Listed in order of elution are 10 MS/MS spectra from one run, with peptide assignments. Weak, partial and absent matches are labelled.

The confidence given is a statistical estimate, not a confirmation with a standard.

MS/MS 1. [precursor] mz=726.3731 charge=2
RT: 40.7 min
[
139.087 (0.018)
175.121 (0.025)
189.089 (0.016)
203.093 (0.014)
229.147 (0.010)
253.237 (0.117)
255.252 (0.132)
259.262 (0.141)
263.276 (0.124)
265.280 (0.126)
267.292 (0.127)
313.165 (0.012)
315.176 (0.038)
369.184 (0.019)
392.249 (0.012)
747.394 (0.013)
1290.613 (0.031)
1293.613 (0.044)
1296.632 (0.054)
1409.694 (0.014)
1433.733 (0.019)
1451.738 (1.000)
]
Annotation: 175.121 [y1 +R], 392.249 [b1 +[+304.2071]-S], 747.394 [b6], 1451.738 [p]
Peptide: [+304.2071]-SGPSGGLGGSESR, 90%

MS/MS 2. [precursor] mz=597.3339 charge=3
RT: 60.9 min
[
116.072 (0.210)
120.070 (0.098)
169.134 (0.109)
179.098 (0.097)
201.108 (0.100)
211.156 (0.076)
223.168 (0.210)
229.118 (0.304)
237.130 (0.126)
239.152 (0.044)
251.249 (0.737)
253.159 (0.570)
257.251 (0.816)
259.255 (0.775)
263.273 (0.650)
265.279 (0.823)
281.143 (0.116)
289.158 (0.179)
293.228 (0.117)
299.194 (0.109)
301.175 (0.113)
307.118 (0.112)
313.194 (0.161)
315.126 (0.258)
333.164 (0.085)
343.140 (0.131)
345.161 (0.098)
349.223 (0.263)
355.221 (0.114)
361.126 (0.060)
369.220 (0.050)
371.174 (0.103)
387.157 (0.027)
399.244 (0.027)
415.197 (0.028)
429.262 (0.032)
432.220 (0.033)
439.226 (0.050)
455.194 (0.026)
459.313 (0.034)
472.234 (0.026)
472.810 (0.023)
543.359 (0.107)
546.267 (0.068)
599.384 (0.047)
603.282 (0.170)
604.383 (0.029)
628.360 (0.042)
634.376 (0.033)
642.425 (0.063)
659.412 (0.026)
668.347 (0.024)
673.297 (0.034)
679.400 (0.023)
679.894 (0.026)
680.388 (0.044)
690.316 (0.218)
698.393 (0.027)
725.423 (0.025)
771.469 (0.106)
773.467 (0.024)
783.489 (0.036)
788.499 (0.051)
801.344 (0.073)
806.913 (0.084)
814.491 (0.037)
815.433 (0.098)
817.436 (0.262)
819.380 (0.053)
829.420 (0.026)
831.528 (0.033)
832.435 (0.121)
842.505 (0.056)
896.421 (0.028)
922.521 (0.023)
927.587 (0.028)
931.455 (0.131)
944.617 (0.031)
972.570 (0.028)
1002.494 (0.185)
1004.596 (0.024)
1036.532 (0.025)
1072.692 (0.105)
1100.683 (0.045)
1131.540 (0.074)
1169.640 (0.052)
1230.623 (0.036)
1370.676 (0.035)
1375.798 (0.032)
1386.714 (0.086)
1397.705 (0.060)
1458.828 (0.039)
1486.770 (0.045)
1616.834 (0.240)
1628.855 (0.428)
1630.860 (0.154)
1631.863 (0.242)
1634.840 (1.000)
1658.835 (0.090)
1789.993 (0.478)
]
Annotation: 432.220 [y3 +QER], 546.267 [y5 +GG], 603.282 [y6 +G], 690.316 [y7 +S], 931.455 [y9 +LQ], 1002.494 [y10 +A], 1131.540 [y11 +E], 1230.623 [y12 +V], 1386.714 [y13 +R], 788.499 [b4], 1100.683 [b7 +ALQ], 679.894 [b11 2+], 415.197 [y3-NH3], 673.297 [y7-NH3], 801.344 [y8-NH3], 543.359 [b2-NH3], 642.425 [b3-NH3], 771.469 [b4-NH3], 842.505 [b5-NH3], 1789.993 [p]
Peptide: [+304.2071]-VRVEALQSGGGQER, 90%

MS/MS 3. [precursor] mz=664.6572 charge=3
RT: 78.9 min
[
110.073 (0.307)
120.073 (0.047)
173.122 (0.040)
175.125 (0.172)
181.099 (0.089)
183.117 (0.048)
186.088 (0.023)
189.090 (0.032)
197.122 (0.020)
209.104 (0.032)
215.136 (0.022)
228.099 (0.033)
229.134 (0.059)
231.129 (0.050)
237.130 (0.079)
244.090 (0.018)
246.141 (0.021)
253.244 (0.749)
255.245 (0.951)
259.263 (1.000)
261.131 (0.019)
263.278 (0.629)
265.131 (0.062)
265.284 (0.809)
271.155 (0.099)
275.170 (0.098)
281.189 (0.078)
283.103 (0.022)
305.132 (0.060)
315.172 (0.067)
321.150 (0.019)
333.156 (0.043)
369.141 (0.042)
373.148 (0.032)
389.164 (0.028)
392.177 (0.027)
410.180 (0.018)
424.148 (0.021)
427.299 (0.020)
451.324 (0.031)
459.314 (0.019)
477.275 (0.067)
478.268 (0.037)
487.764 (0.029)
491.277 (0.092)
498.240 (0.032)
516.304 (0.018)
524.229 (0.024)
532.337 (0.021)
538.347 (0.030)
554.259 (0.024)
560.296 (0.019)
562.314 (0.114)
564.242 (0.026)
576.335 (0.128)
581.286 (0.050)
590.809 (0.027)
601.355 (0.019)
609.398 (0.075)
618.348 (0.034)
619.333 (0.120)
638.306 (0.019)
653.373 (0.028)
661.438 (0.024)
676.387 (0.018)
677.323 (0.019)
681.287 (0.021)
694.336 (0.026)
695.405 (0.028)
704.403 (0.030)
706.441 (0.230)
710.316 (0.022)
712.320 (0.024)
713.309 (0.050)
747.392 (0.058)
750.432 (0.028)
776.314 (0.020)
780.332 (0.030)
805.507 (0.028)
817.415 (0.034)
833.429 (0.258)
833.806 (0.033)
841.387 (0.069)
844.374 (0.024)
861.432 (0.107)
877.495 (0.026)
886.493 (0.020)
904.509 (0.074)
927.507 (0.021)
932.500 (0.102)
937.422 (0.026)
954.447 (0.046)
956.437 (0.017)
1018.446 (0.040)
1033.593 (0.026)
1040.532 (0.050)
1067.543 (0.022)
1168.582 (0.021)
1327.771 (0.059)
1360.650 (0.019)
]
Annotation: 498.240 [y4], 776.314 [y6 +M[+15.9949]M], 1018.446 [y8 +LE], 491.277 [b2 +[+304.2071]-GE], 562.314 [b3 +A], 619.333 [b4 +G], 747.392 [b5 +Q], 861.432 [b6 +N], 410.180 [y3-NH3], 712.320 [y6-CH4SO], 954.447 [y8-CH4SO], 110.073 [imm H]
Peptide: [+304.2071]-GEAGQNLLEM[+15.9949]MAHDR, 55%; alternatively [+304.2071]-GEAGQNLLEMM[+15.9949]AHDR, 30%

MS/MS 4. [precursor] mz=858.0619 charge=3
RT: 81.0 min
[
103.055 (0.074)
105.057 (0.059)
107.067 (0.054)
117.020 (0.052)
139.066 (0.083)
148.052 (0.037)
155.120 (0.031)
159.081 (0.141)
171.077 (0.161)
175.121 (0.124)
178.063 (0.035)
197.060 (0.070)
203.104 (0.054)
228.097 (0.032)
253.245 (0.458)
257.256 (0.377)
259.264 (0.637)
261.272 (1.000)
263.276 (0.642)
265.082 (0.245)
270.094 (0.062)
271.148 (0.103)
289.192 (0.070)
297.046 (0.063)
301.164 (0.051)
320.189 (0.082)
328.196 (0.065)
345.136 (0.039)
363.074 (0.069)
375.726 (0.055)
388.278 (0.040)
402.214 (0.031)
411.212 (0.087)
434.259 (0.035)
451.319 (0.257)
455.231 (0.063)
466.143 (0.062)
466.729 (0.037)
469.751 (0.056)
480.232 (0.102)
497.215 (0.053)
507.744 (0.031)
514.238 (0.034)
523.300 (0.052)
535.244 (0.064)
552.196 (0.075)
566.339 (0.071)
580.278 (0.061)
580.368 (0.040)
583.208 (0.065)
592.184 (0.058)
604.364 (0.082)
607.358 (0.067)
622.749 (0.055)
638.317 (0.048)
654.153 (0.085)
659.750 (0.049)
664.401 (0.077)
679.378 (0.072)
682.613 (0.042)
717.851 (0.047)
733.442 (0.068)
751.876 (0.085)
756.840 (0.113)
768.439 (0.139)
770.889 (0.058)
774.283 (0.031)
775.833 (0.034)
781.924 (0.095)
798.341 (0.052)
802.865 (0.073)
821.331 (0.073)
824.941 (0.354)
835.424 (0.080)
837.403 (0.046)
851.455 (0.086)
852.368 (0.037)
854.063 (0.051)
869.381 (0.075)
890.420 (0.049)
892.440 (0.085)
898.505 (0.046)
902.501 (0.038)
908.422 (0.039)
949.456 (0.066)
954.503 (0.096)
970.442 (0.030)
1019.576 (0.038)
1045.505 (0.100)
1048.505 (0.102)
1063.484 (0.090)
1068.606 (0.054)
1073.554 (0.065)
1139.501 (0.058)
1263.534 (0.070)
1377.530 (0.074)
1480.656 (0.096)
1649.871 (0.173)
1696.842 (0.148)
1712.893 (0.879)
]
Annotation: 451.319 [y1 +K[+304.2071]], 580.368 [y2 +E], 768.439 [y4 +ST], 954.503 [y6 +GE], 798.341 [b4], 869.381 [b5 +A]
Peptide: [+304.2071]-SDC[+57.0215]MATNC[+57.0215]C[+57.0215]TLGESTEK[+304.2071], 90%

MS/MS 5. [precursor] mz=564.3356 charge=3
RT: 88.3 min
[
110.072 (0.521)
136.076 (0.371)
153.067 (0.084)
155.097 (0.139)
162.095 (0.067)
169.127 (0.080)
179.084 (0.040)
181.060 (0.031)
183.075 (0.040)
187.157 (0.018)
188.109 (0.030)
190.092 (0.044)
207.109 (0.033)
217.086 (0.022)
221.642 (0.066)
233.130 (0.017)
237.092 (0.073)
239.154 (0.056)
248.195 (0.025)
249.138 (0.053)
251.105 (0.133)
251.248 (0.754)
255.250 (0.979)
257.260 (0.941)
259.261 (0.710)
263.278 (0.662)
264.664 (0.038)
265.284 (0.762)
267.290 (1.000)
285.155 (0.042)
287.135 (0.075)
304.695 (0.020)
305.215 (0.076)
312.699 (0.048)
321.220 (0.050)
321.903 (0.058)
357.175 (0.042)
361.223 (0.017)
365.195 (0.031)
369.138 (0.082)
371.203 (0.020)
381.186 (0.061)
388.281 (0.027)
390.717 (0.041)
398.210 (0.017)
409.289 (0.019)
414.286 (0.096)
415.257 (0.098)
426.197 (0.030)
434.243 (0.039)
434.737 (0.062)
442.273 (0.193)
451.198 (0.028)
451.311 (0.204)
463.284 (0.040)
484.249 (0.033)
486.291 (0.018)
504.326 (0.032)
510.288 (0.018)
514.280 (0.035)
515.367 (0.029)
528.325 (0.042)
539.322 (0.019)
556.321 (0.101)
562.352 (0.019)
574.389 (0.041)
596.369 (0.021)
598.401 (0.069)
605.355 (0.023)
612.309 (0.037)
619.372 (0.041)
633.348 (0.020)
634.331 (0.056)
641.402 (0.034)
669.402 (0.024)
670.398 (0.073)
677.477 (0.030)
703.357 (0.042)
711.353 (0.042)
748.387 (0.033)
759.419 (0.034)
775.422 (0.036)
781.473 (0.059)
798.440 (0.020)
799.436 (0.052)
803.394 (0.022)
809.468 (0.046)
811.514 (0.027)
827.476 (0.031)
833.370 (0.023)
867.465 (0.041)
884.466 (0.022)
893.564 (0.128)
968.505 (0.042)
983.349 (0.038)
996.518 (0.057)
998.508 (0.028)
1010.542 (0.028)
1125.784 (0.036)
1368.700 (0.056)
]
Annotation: 451.311 [y1 +K[+304.2071]], 677.477 [y3 +LI], 893.564 [y5 +SE], 442.273 [b1 +[+304.2071]-H], 221.642 [b1 2+], 556.321 [b2 +N], 669.402 [b3 +L], 798.440 [b4 +E], 390.717 [b4-H2O 2+], 867.465 [b5-H2O], 434.243 [b5-H2O 2+], 996.518 [b6-H2O], 414.286 [a1], 528.325 [a2], 641.402 [a3], 110.072 [imm H], 305.215 [cleaved tag]
Peptide: [+304.2071]-HNLESELIK[+304.2071], 90%

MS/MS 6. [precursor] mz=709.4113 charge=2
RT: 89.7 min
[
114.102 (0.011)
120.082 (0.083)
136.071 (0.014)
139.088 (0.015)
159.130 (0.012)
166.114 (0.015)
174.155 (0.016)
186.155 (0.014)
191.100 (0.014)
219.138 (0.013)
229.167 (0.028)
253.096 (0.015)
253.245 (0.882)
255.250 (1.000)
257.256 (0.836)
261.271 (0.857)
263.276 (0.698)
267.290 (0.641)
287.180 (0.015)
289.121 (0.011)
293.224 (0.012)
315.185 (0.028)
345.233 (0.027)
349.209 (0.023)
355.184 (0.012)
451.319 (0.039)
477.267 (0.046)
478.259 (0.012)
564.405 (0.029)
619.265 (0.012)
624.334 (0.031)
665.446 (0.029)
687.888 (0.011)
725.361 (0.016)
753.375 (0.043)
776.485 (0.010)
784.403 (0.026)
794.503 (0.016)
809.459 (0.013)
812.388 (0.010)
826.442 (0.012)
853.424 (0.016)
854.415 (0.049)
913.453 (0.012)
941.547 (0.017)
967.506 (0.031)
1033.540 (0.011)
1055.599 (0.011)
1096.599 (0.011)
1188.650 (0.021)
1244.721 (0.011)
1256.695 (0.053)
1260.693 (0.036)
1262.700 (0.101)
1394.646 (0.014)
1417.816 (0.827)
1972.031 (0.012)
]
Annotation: 451.319 [y1 +K[+304.2071]], 564.405 [y2 +I], 665.446 [y3 +T], 794.503 [y4 +E], 941.547 [y5 +F], 477.267 [b2 +[+304.2071]-GD], 624.334 [b3 +F], 753.375 [b4 +E], 854.415 [b5 +T], 967.506 [b6 +I], 776.485 [y4-H2O], 1417.816 [p], 120.082 [imm F]
Peptide: [+304.2071]-GDFETIK[+304.2071], 90%

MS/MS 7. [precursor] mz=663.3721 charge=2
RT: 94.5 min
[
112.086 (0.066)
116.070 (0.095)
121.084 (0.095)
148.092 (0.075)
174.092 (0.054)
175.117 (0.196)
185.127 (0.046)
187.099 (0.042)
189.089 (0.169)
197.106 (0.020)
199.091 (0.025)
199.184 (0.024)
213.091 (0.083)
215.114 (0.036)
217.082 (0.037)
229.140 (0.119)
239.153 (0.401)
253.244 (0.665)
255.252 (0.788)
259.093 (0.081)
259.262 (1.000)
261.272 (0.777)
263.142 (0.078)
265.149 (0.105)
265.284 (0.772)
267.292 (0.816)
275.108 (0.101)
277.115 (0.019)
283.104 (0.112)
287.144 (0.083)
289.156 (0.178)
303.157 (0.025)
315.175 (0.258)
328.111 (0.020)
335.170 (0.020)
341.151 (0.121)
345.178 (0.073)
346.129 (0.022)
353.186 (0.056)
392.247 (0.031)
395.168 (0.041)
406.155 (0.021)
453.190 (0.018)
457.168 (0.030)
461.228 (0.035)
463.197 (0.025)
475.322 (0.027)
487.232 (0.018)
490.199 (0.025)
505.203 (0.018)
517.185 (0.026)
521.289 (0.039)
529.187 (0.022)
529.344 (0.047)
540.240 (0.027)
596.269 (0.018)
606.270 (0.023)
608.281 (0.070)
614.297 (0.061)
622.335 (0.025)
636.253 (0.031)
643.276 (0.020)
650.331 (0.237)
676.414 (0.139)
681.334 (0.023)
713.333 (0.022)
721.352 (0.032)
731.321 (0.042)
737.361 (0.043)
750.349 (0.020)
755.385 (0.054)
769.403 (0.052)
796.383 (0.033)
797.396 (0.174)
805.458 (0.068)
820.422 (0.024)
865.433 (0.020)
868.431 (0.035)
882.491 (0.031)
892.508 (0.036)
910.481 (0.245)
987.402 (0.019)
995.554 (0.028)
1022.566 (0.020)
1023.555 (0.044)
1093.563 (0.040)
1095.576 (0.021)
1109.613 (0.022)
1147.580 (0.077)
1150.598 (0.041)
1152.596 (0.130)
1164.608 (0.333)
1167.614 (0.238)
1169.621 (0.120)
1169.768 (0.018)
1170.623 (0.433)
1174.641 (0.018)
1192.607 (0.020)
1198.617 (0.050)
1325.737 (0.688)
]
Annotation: 175.117 [y1 +R], 529.344 [y5], 676.414 [y6 +F], 805.458 [y7 +E], 392.247 [b1 +[+304.2071]-S], 521.289 [b2 +E], 650.331 [b3 +E], 797.396 [b4 +F], 910.481 [b5 +L], 1023.555 [b6 +I], 215.114 [y2-NH3], 622.335 [a3], 769.403 [a4], 882.491 [a5], 1325.737 [p], 112.086 [imm R-NH3]
Peptide: [+304.2071]-SEEFLIAGR, 90%

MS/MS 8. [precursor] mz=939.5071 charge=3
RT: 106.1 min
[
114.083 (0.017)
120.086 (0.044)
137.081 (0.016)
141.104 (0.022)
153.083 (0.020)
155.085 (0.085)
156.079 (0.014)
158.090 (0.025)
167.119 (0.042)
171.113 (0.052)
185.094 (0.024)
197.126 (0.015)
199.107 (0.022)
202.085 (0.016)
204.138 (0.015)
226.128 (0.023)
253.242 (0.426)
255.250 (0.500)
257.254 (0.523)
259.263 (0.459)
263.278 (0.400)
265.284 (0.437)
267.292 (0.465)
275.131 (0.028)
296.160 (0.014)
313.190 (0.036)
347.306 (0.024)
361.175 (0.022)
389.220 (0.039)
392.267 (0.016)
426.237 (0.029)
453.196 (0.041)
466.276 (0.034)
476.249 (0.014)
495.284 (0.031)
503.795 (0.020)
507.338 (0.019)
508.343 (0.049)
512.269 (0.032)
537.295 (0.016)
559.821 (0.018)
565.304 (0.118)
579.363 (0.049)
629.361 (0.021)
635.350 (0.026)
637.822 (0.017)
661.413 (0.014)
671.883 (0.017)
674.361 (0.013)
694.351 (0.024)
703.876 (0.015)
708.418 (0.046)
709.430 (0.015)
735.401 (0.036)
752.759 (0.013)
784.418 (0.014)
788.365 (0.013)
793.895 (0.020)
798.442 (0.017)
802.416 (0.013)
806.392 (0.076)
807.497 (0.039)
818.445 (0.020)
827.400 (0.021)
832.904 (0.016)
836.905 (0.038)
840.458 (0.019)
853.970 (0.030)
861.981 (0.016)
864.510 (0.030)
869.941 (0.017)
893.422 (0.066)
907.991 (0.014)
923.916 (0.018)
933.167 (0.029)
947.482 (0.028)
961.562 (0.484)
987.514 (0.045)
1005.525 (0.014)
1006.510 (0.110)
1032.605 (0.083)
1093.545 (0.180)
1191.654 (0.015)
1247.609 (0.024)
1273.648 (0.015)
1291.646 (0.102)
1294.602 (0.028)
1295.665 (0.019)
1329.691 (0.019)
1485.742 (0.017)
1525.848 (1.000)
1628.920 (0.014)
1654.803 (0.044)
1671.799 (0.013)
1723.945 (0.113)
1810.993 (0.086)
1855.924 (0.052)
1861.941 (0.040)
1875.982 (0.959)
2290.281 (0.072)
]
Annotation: 508.343 [y2 +GK[+304.2071]], 708.418 [y4 +EA], 807.497 [y5 +V], 864.510 [y6 +G], 961.562 [y7 +P], 1032.605 [y8 +A], 1525.848 [y13], 1723.945 [y15 +PT], 1810.993 [y16 +S], 806.392 [b6], 893.422 [b7 +S], 1006.510 [b8 +I], 1093.545 [b9 +S], 1291.646 [b11 +PT], 1485.742 [b13 +PP], 1671.799 [b15 +EG], 1855.924 [b17 +LA], 853.970 [y15-NH3 2+], 1273.648 [b11-H2O], 1654.803 [b15-NH3], 296.160 [PTP internal]
Peptide: [+304.2071]-SQGGGDSISPTPPEGLAPGVEAGK[+304.2071], 99%

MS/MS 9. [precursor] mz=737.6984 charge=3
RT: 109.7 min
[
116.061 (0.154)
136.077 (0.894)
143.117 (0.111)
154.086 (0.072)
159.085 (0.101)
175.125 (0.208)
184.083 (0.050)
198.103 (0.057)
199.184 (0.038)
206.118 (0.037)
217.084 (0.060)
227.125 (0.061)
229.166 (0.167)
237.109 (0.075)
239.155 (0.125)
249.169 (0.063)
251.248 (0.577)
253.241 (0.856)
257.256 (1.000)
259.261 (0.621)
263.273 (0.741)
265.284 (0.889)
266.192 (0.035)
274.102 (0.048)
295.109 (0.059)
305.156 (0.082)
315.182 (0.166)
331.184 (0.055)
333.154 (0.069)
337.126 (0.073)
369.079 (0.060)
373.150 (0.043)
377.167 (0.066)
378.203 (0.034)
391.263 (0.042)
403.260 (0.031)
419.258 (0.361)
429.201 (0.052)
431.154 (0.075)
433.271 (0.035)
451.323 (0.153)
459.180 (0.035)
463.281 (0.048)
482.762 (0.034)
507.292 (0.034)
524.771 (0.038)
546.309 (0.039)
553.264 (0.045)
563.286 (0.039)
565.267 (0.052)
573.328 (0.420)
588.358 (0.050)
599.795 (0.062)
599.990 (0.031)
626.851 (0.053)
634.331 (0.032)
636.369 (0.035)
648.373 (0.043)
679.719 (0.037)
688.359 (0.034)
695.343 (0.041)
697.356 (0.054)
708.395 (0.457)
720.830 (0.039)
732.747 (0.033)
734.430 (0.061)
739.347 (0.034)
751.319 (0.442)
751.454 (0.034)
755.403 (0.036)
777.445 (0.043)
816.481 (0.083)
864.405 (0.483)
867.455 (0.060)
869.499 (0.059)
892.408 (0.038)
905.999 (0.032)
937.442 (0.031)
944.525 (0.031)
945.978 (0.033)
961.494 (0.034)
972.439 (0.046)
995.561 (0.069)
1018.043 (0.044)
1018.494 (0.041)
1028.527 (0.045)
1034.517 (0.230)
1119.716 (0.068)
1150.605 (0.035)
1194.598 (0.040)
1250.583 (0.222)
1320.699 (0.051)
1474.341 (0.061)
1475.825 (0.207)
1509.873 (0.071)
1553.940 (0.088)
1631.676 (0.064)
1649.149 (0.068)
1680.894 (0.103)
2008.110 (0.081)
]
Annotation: 565.267 [y4], 751.319 [y6 +GE], 864.405 [y7 +L], 1034.517 [y9 +GL], 1250.583 [y11 +SE], 419.258 [b1 +[+304.2071]-N], 573.328 [b3 +PG], 961.494 [b6 +YPQ], 391.263 [a1], 274.102 [SEG internal], 136.077 [imm Y]
Peptide: [+304.2071]-NPGYPQSEGLLGEC[+57.0215]MVR, 90%

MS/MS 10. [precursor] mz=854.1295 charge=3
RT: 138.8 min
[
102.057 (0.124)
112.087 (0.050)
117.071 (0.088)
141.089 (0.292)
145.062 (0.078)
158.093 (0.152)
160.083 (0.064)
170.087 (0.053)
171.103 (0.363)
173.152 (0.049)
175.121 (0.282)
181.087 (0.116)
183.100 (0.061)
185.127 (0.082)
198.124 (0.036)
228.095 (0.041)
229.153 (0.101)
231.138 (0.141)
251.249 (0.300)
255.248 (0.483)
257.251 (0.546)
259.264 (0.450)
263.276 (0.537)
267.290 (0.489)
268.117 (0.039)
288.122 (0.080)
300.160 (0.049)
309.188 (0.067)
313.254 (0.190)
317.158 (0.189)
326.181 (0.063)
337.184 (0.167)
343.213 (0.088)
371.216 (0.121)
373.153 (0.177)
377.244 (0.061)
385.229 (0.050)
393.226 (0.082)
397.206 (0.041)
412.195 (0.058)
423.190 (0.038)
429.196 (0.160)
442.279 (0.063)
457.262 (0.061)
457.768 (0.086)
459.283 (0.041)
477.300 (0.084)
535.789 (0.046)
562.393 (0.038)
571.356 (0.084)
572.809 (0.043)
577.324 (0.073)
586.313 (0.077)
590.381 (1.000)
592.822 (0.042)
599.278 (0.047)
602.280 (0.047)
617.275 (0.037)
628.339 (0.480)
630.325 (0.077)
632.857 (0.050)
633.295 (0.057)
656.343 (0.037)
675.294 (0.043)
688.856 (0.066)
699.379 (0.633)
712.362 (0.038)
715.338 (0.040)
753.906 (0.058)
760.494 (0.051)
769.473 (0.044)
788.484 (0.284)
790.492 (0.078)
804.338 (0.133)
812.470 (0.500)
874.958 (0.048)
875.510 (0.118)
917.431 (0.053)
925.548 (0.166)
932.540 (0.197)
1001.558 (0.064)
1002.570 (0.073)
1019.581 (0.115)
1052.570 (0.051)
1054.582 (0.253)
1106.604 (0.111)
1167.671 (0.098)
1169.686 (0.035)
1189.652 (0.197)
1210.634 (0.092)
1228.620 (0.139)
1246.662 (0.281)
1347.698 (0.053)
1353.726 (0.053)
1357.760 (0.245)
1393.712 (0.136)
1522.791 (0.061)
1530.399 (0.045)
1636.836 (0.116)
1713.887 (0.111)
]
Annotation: 175.121 [y1 +R], 343.213 [y3 +PA], 442.279 [y4 +V], 628.339 [y6 +GE], 699.379 [y7 +A], 812.470 [y8 +L], 925.548 [y9 +L], 1054.582 [y10 +E], 1167.671 [y11 +L], 1353.726 [y13 +GE], 477.300 [b2 +[+304.2071]-AT], 590.381 [b3 +L], 788.484 [b5 +PT], 875.510 [b6 +S], 932.540 [b7 +G], 1019.581 [b8 +S], 1106.604 [b9 +S], 1393.712 [b12 +TGE], 158.093 [y1-NH3], 326.181 [y3-NH3], 459.283 [b2-H2O], 1001.558 [b8-H2O], 1189.652 [b10-H2O], 1246.662 [b11-H2O], 562.393 [a3], 760.494 [a5], 288.122 [TGE internal], 397.206 [EVPA internal], 429.196 [GELE internal], 112.087 [imm R-NH3], 1002.570 [b8-H2O isotope]
Peptide: [+304.2071]-ATLPTSGSSTGELELLAGEVPAR, 99%

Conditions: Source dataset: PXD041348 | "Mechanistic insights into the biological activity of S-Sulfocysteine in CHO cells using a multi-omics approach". Organism: Cricetulus griseus. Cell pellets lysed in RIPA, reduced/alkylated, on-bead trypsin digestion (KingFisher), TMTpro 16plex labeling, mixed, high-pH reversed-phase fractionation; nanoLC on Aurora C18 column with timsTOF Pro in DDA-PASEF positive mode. Sample details: run type: fraction series; strain: CHO-K1 GS; material: cells; extract: tryptic peptides, high pH reversed-phase fraction; fraction: fraction 2. The protein sample was treated with trypsin for digestion. The experiment used timsTOF Pro as its mass spectrometer.